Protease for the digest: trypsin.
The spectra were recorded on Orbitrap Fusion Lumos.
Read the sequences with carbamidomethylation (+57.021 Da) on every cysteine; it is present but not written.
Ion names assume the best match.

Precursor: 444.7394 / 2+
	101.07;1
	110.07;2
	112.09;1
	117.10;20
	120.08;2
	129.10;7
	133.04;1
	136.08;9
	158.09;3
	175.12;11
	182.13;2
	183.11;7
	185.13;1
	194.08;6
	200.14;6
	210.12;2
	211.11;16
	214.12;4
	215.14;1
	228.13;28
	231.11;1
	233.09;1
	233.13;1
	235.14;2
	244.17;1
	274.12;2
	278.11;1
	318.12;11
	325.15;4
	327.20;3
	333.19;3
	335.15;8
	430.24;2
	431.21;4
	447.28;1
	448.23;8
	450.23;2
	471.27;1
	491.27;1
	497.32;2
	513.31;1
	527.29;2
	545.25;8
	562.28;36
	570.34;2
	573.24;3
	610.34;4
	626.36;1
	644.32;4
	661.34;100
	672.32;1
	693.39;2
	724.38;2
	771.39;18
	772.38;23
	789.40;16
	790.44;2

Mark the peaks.
* 175.12 = y1
* 335.15 = y2
* 448.23 = y3
* 562.28 = y4
* 661.34 = y5
* 789.40 = y6
* 228.13 = b2
* 327.20 = b3
* 158.09 = y1-NH3
* 318.12 = y2-NH3
* 431.21 = y3-NH3
* 545.25 = y4-NH3
* 644.32 = y5-NH3
* 772.38 = y6-NH3
* 210.12 = b2-H2O
* 211.11 = b2-NH3
* 200.14 = a2
* 214.12 = VN internal
* 274.12 = LC internal
* 101.07 = immonium Q
* 112.09 = immonium R-NH3
* 133.04 = immonium C(cam)

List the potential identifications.
VQVNLCR 0.99

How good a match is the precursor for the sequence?
Compared with the calculated m/z (444.7396), the error amounts to -0.5 ppm.

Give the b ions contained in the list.
b2 and b3.

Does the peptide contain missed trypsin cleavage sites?
Missed sites: 0.